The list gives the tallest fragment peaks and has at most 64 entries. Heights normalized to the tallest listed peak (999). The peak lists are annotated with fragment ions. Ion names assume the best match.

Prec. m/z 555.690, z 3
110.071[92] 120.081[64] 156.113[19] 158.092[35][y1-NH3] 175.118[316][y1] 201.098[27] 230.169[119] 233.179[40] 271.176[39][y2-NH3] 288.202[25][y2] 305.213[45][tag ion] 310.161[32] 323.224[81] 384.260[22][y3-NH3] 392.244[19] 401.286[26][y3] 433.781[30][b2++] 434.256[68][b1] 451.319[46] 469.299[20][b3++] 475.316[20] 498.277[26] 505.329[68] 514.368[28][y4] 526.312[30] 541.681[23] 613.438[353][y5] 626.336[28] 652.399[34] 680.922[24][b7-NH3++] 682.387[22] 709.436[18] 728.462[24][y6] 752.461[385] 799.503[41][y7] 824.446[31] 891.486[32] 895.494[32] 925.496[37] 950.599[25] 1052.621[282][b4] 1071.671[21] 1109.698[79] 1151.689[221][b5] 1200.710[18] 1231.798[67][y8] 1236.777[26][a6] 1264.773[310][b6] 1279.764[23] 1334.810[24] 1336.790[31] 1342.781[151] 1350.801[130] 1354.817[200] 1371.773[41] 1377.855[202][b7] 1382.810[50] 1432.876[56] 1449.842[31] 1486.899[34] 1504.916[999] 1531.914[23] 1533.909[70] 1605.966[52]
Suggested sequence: (tmtpro)-EK(tmtpro)ADVLLLR
Certainty: 99%
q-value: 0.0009 | Species: Mus musculus | Measured neutral mass: 1664.048 Da | Residues whose order the peaks leave open: none

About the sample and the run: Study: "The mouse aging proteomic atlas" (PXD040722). The sample under study is from Mus musculus. Sample conditions: strain: C57BL/6J; genotype: wild type; mixed in run: ages 6, 15, 24 and 30 months. Enzyme used for proteolysis: trypsin. The mass spectrometer was Orbitrap Fusion Lumos.